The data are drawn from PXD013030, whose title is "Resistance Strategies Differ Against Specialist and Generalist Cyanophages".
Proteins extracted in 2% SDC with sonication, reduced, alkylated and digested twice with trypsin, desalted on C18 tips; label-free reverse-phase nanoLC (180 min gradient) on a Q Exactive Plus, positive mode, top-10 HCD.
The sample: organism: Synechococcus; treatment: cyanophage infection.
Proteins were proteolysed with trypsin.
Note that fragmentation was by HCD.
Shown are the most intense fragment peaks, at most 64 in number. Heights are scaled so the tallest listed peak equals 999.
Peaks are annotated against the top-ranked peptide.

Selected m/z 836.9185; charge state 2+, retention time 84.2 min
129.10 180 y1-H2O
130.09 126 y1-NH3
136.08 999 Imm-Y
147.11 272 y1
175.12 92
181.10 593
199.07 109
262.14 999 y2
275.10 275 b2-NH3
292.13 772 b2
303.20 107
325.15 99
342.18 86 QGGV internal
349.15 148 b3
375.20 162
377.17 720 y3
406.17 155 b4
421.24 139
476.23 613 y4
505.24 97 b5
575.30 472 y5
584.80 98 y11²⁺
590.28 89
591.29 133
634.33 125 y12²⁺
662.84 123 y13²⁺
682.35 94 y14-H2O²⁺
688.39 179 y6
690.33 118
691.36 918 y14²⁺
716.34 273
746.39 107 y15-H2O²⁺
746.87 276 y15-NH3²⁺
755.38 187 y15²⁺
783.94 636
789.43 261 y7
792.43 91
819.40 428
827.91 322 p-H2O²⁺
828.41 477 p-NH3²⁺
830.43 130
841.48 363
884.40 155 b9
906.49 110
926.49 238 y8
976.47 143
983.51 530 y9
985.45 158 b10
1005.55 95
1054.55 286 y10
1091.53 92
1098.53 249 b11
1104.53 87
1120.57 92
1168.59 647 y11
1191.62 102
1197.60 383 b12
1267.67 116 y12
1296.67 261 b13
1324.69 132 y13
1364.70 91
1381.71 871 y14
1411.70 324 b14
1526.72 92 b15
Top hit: YQGGVNAGHTIVVDDK - 0.99
PTMs: none
Formula: C72H113N21O25
Calculated monoisotopic mass: 1671.8216 Da
Share of listed intensity explained: 76%
Backbone bonds with an ion: 15 of 15
Order taken from the database: none